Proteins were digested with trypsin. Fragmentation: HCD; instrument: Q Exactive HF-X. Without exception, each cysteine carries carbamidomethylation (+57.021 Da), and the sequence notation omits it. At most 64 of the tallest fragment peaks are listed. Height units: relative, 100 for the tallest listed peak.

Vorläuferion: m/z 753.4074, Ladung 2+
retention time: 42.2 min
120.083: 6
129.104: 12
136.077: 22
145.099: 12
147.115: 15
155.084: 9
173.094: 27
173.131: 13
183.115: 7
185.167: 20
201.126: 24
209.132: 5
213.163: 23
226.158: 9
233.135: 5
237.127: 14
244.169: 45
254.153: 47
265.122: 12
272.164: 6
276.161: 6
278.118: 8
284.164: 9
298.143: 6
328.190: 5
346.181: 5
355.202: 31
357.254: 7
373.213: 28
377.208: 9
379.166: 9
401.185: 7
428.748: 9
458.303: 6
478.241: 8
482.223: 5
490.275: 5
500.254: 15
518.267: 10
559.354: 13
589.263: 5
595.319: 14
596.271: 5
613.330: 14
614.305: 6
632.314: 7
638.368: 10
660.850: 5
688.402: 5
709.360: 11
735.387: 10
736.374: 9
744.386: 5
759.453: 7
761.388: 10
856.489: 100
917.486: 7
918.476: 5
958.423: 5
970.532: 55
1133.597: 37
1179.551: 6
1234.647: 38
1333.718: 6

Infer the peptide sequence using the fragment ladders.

For the precursor at m/z 753.4074 in charge state 2+, the neutral mass is 1504.800 Da.

For the y series, read from the C-terminus and start from water plus a proton (19.018):
y1 147.115: +128.097 = K
y2 244.169: +97.054 = P
y3 357.254: +113.085 = L/I
y4 458.303: +101.049 = T
y5 559.354: +101.051 = T
y6 688.402: +129.048 = E
y8 856.489: +168.087 = a gap that could be A + P
y9 970.532: +114.043 = N
y10 1133.597: +163.065 = Y
y11 1234.647: +101.050 = T
y12 1333.718: +99.071 = V
Remaining mass between the last y ion and MH+: 172.09 = a gap that could be A + T

Stepping through the b ions from the N-terminus, beginning from a proton (1.007):
b2 173.094: +172.087 = a gap that could be A + T
b3 272.164: +99.070 = V
b4 373.213: +101.049 = T

These steps get as far as {172.087}VTYN{168.087}ETTLPK, leaving the gaps open. Read L as L or I.

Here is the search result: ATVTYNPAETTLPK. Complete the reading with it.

AT accounts for the 172.087 gap (calc. 172.085).
PA accounts for the 168.087 gap (calc. 168.090).
Whole peptide: calculated 1504.777 Da, measured 1504.800.

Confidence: very strong, 99%
Assignments: y1-H2O at 129.10, imm. Y at 136.08, a2 at 145.10, y1 at 147.12, b2-H2O at 155.08, b2 at 173.09, internal TV-CO at 173.13, internal TV-H2O at 183.12, internal TV at 201.13, y2-H2O at 226.16, internal TY-CO at 237.13, y2 at 244.17, b3-H2O at 254.15, internal TY at 265.12, b3 at 272.16, internal YN at 278.12, internal PAE at 298.14, b4-H2O at 355.20, y3 at 357.25, b4 at 373.21, internal TYN at 379.17, y8 2+ at 428.75, y4 at 458.30, b5-H2O at 518.27, y5 at 559.35, internal PAETTL at 613.33, b6-H2O at 632.31, y6 at 688.40, y8 at 856.49, y9 at 970.53, y10 at 1133.60, y11 at 1234.65, y12 at 1333.72